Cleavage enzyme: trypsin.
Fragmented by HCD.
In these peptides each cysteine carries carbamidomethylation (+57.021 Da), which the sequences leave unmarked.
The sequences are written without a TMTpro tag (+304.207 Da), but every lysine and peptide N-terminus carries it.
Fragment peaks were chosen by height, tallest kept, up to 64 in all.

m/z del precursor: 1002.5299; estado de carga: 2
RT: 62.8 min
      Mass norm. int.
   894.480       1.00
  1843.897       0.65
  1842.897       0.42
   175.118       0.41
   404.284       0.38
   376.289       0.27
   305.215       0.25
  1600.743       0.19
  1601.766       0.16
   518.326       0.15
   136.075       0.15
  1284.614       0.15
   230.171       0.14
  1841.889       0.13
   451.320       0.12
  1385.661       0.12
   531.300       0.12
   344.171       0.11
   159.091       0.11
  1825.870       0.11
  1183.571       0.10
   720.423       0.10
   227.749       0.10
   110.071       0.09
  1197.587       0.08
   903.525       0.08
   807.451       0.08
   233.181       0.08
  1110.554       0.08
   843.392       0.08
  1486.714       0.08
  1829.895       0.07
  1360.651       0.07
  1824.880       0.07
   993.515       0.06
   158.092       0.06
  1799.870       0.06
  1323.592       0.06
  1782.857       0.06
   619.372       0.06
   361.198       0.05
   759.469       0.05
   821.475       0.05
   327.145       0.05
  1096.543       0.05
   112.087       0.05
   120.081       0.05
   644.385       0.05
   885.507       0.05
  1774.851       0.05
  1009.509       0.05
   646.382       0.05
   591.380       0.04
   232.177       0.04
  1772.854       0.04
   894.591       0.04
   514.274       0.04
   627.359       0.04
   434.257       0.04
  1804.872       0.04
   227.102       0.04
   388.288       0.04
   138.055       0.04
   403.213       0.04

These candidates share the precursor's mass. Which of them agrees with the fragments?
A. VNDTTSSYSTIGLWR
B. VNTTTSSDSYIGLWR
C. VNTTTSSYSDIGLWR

B

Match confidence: 90%
Matched peaks:
112.09 → R-NH3 immonium
136.08 → Y immonium
158.09 → y1-NH3
159.09 → W immonium
175.12 → y1
305.22 → tag ion
344.17 → y2-NH3
361.20 → y2
376.29 → a1
404.28 → b1
514.27 → y4-NH3
518.33 → b2
531.30 → y4
591.38 → a3
619.37 → b3
627.36 → y5-NH3
644.39 → y5
720.42 → b4
807.45 → y6
821.48 → b5
894.48 → y7
993.52 → precursor-H2O++
1009.51 → y8
1096.54 → y9
1110.55 → b8
1183.57 → y10
1197.59 → b9
1284.61 → y11
1360.65 → b10
1385.66 → y12
1486.71 → y13
1600.74 → y14
1829.90 → b14